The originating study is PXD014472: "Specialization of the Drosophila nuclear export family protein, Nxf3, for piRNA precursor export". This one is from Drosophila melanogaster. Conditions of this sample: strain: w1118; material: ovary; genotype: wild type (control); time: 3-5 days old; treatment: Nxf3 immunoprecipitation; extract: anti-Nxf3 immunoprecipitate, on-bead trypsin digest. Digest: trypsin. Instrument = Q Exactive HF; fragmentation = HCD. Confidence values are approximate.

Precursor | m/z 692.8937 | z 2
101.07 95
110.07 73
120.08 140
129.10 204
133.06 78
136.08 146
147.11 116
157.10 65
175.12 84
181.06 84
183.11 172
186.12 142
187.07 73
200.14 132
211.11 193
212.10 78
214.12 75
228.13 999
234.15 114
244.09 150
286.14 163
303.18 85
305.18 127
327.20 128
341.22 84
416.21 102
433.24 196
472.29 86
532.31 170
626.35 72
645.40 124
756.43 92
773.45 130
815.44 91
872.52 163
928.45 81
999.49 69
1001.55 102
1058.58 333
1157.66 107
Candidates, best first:
* LNVGEVQLVQASK, probability 99%
Formula: C60H105N17O20
Theoretical neutral mass: 1383.7722 Da
Precursor mass error: +0.5 ppm
Share of listed intensity explained: 72%
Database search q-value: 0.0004
Precursor neutral mass: 1383.773 Da
Peak labels: 101.07: immonium Q; 129.10: y1-H2O; 147.11: y1; 157.10: int(VG); 186.12: int(NV-CO); 187.07: int(GE); 200.14: a2; 211.11: b2-NH3; 214.12: int(NV); 228.13: b2; 234.15: y2; 286.14: int(VGE); 305.18: y3; 327.20: b3; 341.22: int(VQL); 416.21: y4-NH3; 433.24: y4; 532.31: y5; 645.40: y6; 756.43: y7-NH3; 773.45: y7; 872.52: y8; 1058.58: y10; 1157.66: y11